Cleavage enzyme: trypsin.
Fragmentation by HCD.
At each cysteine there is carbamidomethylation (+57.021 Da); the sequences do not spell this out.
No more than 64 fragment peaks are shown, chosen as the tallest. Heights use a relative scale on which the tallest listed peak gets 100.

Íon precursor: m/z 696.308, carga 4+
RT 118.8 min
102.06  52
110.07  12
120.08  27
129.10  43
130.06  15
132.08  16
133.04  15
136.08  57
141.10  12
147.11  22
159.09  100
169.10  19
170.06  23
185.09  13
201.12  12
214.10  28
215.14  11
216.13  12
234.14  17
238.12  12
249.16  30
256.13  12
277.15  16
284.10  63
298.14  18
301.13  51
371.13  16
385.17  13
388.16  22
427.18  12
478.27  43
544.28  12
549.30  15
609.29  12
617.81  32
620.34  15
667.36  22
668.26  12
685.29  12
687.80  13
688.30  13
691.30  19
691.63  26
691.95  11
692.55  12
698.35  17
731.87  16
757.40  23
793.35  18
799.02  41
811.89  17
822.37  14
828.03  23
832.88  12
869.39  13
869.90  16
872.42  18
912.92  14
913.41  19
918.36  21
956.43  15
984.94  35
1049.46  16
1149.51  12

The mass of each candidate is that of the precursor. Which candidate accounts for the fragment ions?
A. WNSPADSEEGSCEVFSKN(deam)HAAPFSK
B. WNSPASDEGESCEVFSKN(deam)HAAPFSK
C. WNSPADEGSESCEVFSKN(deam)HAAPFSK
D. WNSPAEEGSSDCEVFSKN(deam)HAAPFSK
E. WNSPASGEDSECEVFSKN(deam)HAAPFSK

D; WNSPAEEGSSDCEVFSKN(deam)HAAPFSK. b and y ions matched in the spectrum: 17 for A, 17 for B, 17 for C, 23 for D and 17 for E.

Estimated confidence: very high, 99%
Ion assignments: {"102.06": "immonium E", "110.07": "immonium H", "120.08": "immonium F", "129.10": "y1-H2O+", "133.04": "immonium C(cam)", "141.10": "int(PA-CO)", "147.11": "y1+", "159.09": "immonium W", "169.10": "int(PA)", "185.09": "int(SP)", "216.13": "y2-H2O+", "234.14": "y2+", "238.12": "int(SPA-H2O)", "256.13": "int(SPA)", "284.10": "b2-NH3+", "298.14": "int(PAE)", "301.13": "b2+", "371.13": "b3-NH3+", "385.17": "int(SPAE)", "388.16": "b3+", "427.18": "int(PAEE)", "478.27": "y4+", "544.28": "y10++", "549.30": "y5+", "617.81": "y11++", "620.34": "y6+", "667.36": "y12++", "685.29": "b6+", "731.87": "y13++", "757.40": "y7+", "799.02": "y22+++", "811.89": "y14++", "828.03": "y23+++", "869.39": "y15++", "869.90": "y15++ iso1", "872.42": "y8+", "912.92": "y16++", "913.41": "y16++ iso1", "956.43": "y17++", "984.94": "y18++", "1049.46": "y19++", "1149.51": "y21++"}